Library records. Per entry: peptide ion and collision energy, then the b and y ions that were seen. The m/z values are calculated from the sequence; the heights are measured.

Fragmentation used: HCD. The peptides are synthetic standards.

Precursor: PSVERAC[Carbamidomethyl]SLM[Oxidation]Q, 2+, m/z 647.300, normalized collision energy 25
(1196.540 : 95) (y10+),
(1147.523 : 381) (b10+),
(1109.508 : 100) (y9+),
(1010.439 : 85) (y8+),
(1000.488 : 630) (b9+),
(887.404 : 132) (b8+),
(881.397 : 71) (y7+),
(800.372 : 202) (b7+),
(725.296 : 30) (y6+),
(654.259 : 63) (y5+),
(640.341 : 91) (b6+),
(598.774 : 8) (y10++),
(574.265 : 999) (b10++),
(569.304 : 92) (b5+),
(555.258 : 11) (y9++),
(500.748 : 171) (b9++),
(494.228 : 98) (y4+),
(444.206 : 29) (b8++),
(413.203 : 48) (b4+),
(407.196 : 90) (y3+),
(400.690 : 7) (b7++),
(294.112 : 631) (y2+),
(284.160 : 48) (b3+),
(185.092 : 110) (b2+),
(147.076 : 415) (y1+)

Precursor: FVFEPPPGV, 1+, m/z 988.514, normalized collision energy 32
(871.435 : 2) (b8+),
(814.413 : 2) (b7+),
(717.361 : 17) (b6+),
(620.308 : 10) (b5+),
(595.309 : 5) (y6+),
(523.255 : 11) (b4+),
(466.266 : 999) (y5+),
(394.213 : 23) (b3+),
(369.213 : 555) (y4+),
(272.160 : 153) (y3+),
(247.144 : 57) (b2+),
(175.108 : 2) (y2+)

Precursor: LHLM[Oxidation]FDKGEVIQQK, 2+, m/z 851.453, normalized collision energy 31
(1451.756 : 293) (y12+),
(1338.672 : 129) (y11+),
(1299.677 : 194) (b11+),
(1186.593 : 313) (b10+),
(1087.524 : 124) (b9+),
(1044.568 : 121) (y9+),
(929.541 : 161) (y8+),
(801.446 : 258) (y7+),
(794.911 : 287) (y13++),
(773.365 : 205) (b6+),
(726.382 : 408) (y12++),
(658.338 : 130) (b5+),
(650.342 : 140) (b11++),
(516.314 : 117) (y4+),
(511.270 : 173) (b4+),
(403.230 : 132) (y3+),
(401.227 : 103) (y7++),
(364.234 : 595) (b3+),
(275.171 : 208) (y2+),
(251.150 : 999) (b2+),
(147.113 : 336) (y1+)

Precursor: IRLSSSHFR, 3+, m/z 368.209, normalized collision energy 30
(781.432 : 6) (b7+),
(720.342 : 70) (y6+),
(644.373 : 263) (b6+),
(633.310 : 90) (y5+),
(557.341 : 203) (b5+),
(546.278 : 198) (y4+),
(495.267 : 80) (y8++),
(470.309 : 191) (b4+),
(459.246 : 467) (y3+),
(417.217 : 27) (y7++),
(391.219 : 18) (b7++),
(383.277 : 81) (b3+),
(360.675 : 34) (y6++),
(322.187 : 999) (y2+),
(317.159 : 33) (y5++),
(273.643 : 107) (y4++),
(270.192 : 151) (b2+),
(235.658 : 21) (b4++),
(230.127 : 507) (y3++),
(175.119 : 298) (y1+)